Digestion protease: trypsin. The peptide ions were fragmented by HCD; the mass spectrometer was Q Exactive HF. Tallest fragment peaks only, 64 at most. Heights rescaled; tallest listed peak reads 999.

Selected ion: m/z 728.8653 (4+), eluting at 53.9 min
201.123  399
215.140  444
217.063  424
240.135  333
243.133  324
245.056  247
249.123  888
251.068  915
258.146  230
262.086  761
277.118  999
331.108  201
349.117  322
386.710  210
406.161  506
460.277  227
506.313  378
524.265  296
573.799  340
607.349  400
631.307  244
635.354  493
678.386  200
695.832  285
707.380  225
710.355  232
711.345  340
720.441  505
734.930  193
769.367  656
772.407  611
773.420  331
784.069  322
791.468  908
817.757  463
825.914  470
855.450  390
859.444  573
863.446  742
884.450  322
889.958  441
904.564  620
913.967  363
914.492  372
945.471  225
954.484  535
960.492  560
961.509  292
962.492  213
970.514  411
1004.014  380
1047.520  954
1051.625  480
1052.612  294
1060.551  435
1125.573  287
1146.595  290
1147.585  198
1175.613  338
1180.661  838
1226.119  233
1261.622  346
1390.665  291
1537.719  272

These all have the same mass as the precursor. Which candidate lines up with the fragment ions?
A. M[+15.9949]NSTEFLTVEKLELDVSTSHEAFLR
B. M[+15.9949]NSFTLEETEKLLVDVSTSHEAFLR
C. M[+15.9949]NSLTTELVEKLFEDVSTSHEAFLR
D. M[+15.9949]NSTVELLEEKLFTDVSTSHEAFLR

It's C: M[+15.9949]NSLTTELVEKLFEDVSTSHEAFLR. The b and y ions that match come to 17 for A, 17 for B, 31 for C and 17 for D.

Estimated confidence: near certain, 99%
Peak labels: 506.31 is y4, 635.35 is y5 +E, 772.41 is y6 +H, 386.71 is y6++, 258.15 is y6+++, 859.44 is y7 +S, 960.49 is y8 +T, 1047.52 is y9 +S, 524.27 is y9++, 1146.60 is y10 +V, 573.80 is y10++, 1261.62 is y11 +D, 631.31 is y11++, 1390.67 is y12 +E, 695.83 is y12++, 1537.72 is y13 +F, 769.37 is y13++, 825.91 is y14++ +L, 889.96 is y15++ +K, 954.48 is y16++ +E, 1004.01 is y17++ +V, 1060.55 is y18++ +L, 707.38 is y18+++, 1175.61 is y20++ +TE, 784.07 is y20+++, 1226.12 is y21++ +T, 817.76 is y21+++, 855.45 is y22+++ +L, 884.45 is y23+++ +S, 262.09 is b2 +M[+15.9949]N, 349.12 is b3 +S, 945.47 is y16-H2O++, 245.06 is b2-NH3, 331.11 is b3-H2O, 201.12 is internal SL, 215.14 is internal LT, 243.13 is internal EL, 249.12 is internal FE-CO, 277.12 is internal FE